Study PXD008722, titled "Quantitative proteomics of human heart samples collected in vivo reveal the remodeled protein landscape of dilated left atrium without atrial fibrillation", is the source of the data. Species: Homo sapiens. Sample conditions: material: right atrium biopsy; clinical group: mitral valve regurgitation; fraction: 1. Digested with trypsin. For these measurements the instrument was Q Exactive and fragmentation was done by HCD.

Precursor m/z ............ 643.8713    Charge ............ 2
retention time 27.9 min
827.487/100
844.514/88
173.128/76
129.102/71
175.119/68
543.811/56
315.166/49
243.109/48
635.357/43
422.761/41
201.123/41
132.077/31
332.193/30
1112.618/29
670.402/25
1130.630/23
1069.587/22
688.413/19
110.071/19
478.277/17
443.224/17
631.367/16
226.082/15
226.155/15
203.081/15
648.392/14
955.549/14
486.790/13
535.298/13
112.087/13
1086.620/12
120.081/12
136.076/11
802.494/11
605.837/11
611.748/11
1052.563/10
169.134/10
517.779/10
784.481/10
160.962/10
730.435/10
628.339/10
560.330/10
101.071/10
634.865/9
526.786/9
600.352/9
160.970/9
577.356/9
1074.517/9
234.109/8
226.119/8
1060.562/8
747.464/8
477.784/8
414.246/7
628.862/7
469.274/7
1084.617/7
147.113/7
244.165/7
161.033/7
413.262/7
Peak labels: 175.119 y1; 577.356 y4; 648.392 y5; 747.464 y6; 844.514 y7; 422.761 y7++; 486.790 y8++; 1086.620 y9; 543.811 y9++; 600.352 y10++; 201.123 b2; 315.166 b3; 443.224 b4; 1112.618 b10; 413.262 y3-NH3; 560.330 y4-NH3; 631.367 y5-NH3; 730.435 y6-NH3; 827.487 y7-NH3; 414.246 y7-NH3++; 955.549 y8-NH3; 478.277 y8-NH3++; 1069.587 y9-NH3; 535.298 y9-NH3++; 173.128 a2; 634.865 parent-H2O++; 635.357 parent-NH3++; 226.119 int(QP); 243.109 int(NQ); 670.402 int(PVAFVR); 101.071 imm Q; 112.087 imm R-NH3; 120.081 imm F
Matches: {"SINQPVAFVRR": "secure, 99%"}
Modifications: none
Calculated mass: 1285.7255 Da
Error: +2.0 ppm
Intensity explained: 68%
Cleavages seen: 8 of 10
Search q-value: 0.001
From protein: SRA stem-loop-interacting RNA-binding protein, mitochondrial (SLIRP, Q9GZT3)
Location: 15-25
Neutral mass: 1285.728 Da